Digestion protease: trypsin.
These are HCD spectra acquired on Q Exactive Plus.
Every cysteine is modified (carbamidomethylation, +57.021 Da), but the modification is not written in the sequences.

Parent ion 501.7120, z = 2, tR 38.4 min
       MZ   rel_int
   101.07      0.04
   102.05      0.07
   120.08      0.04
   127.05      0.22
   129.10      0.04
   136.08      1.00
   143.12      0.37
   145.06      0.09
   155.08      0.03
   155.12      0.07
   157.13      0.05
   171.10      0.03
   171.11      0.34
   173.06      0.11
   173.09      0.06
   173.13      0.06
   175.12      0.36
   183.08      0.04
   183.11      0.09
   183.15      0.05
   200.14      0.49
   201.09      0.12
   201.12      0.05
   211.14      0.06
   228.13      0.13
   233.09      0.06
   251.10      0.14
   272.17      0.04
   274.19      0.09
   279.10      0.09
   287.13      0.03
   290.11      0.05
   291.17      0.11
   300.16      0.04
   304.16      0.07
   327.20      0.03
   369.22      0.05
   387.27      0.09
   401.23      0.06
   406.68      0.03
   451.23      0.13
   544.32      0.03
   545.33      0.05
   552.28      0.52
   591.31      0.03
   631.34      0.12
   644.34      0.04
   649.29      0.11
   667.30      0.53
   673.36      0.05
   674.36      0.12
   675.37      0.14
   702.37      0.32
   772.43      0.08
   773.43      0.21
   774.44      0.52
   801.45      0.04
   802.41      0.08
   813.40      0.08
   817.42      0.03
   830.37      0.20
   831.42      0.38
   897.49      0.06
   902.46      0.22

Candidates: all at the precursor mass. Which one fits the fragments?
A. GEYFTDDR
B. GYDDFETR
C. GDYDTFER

GDYDTFER, choice C.

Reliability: very high, 99%
Ions assigned:
immonium E	102.05
immonium F	120.08
immonium Y	136.08
a2	145.06
b2	173.06
y1	175.12
y2-NH3	287.13
y2	304.16
y6-H2O^2+	406.68
y3	451.23
y4	552.28
y5-H2O	649.29
y5	667.30
y6	830.37
Likely also present: NIVEQAAVR, 2+, precursor 500.28. Ions: b2 228.13, y2 274.19, b3 327.20, y5 544.32, y6 673.36, y7 772.43